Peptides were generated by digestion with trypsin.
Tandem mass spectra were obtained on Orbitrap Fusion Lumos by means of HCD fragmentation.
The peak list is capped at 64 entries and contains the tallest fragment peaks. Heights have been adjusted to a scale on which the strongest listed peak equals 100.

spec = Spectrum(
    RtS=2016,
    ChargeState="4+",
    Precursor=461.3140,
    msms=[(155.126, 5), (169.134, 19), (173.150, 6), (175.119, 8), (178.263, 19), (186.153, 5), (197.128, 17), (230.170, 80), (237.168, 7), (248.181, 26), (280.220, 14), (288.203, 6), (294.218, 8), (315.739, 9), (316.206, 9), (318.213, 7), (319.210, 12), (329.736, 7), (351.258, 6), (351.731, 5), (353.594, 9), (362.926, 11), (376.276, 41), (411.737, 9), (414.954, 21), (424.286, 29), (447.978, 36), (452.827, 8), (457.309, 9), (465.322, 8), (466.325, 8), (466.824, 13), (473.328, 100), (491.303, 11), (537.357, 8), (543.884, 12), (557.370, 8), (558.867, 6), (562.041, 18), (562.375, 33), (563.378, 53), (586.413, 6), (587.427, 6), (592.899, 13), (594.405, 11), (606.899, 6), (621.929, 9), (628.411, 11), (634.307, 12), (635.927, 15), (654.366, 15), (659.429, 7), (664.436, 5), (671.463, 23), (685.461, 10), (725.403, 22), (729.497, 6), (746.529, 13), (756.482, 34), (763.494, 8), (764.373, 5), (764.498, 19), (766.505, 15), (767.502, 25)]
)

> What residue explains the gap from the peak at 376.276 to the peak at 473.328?
gap=97.052; residue=proline (P); residue mass=97.053

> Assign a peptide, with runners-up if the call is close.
{"[TMT6plex]-K[TMT6plex]AAK[TMT6plex]PSVPK[TMT6plex]": "near certain, 99%"}

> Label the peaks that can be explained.
y2 = 473.328; intact tag = 230.170; y1 = 376.276; y5 = 756.482; b6+++ = 424.286; b6++ = 635.927; b4++ = 543.884; b4+++ = 362.926; y8++ = 628.411; b7++ = 685.461; b7+++ = 457.309; b1++ = 294.218; y6++ = 557.370; y4 = 659.429; y2++ = 237.168; b2++ = 329.736; b1 = 587.427; b3 = 729.497

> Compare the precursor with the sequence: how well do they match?
The error is -0.3 ppm relative to the theoretical m/z of 461.3141.

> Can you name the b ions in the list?
b1, b2, b3, b4, b6 and b7.

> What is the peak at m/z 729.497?
Peak at m/z 729.497, assigned b3: the first 3 residues (KAA), charge 1+.